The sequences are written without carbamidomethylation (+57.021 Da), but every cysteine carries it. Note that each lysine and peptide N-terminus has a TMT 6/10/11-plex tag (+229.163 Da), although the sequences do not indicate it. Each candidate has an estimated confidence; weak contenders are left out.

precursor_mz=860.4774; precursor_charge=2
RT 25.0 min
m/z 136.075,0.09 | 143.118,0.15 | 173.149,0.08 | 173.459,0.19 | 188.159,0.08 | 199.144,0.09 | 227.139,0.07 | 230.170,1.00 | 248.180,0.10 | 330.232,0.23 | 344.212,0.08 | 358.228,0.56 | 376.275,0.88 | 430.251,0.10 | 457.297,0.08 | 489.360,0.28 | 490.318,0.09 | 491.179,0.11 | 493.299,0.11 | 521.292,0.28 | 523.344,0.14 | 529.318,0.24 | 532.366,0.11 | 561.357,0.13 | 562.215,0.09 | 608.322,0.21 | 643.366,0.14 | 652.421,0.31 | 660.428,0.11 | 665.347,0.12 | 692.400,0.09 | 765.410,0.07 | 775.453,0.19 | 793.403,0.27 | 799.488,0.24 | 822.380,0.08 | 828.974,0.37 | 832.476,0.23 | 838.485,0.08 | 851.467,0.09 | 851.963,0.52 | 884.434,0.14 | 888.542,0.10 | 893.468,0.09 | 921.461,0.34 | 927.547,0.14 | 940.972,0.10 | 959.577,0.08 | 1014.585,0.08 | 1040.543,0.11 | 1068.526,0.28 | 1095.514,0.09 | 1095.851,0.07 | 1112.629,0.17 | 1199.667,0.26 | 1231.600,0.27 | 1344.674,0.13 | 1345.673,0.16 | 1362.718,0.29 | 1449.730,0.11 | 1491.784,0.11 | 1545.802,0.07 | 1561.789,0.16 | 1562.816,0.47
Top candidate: QYSGQQFYLK
Probability correct: 0.99
Modifications: only the fixed ones
Chemical formula: C75[13C]8H124N16[15N]2O21
Monoisotopic mass: 1718.9398 Da
Mass error: +0.3 ppm
Bond coverage: 9 of 9
Observed mass: 1718.940 Da
Residues whose order the peaks leave open: none
Matched peaks: imm. Y (136.075), tag ion (230.170), a1 (330.232), b1 (358.228), y1 (376.275), y2 (489.360), a2 (493.299), b2 (521.292), b3 (608.322), y3 (652.421), b4 (665.347), a5 (765.410), b5 (793.403), y4 (799.488), prec-18^2 (851.467), prec-17^2 (851.963), a6 (893.468), b6 (921.461), y5 (927.547), b7 (1068.526), y7 (1112.629), y8 (1199.667), b8 (1231.600), b9 (1344.674), b9 isotope (1345.673), y9 (1362.718)

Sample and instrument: The sample was taken from Arabidopsis thaliana. Sample conditions: material: seedling. The peptides result from digestion with trypsin. The mass spectrometer used was Q Exactive, with HCD as the fragmentation method.